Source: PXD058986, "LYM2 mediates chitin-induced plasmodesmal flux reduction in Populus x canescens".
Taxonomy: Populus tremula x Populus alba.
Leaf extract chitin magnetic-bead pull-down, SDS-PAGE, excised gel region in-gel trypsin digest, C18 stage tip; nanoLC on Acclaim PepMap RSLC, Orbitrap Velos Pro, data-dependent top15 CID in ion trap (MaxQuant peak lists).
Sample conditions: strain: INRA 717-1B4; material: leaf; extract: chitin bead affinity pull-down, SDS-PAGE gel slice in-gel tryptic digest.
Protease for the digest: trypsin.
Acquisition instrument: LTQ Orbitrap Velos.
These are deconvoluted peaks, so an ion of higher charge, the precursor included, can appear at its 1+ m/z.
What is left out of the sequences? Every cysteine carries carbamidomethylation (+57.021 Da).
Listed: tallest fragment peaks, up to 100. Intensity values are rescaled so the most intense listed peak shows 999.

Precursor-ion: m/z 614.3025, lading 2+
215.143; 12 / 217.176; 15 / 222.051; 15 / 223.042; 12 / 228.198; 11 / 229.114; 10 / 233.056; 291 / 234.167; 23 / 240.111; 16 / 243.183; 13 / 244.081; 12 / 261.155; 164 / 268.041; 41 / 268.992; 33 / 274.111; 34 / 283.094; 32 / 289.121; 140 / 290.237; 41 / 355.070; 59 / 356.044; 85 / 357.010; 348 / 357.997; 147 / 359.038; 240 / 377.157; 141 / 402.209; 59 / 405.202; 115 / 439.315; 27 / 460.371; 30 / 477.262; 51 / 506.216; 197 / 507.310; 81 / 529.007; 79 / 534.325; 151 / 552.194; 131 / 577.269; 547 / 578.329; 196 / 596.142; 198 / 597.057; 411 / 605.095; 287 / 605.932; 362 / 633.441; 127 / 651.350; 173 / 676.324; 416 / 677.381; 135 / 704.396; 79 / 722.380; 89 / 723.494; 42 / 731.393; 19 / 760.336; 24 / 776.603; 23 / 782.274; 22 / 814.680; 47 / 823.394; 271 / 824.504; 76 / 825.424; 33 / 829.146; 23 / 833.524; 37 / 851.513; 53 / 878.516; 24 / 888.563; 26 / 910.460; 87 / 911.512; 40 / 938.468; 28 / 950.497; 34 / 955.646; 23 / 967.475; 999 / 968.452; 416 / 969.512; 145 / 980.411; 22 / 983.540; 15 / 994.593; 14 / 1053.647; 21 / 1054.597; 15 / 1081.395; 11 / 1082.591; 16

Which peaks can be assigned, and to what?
[(506.216, "y4"), (577.269, "y5"), (676.324, "y6"), (823.394, "y7"), (910.460, "y8"), (967.475, "y9"), (261.155, "b2"), (405.202, "b4"), (651.350, "b6"), (722.380, "b7"), (938.468, "b9"), (704.396, "b7-H2O")]

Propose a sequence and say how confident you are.
* FLGSFVAESDR - 0.99

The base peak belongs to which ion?
That peak, m/z 967.475, is y9: the last 9 residues (GSFVAESDR), charge 1+.

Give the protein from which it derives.
Protein kinase domain-containing protein (POPTR_016G138500, B9IGV2, Populus trichocarpa), residues 226 to 236.

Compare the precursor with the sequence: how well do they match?
The theoretical value, m/z 614.3039, yields a relative error of -2.2 ppm.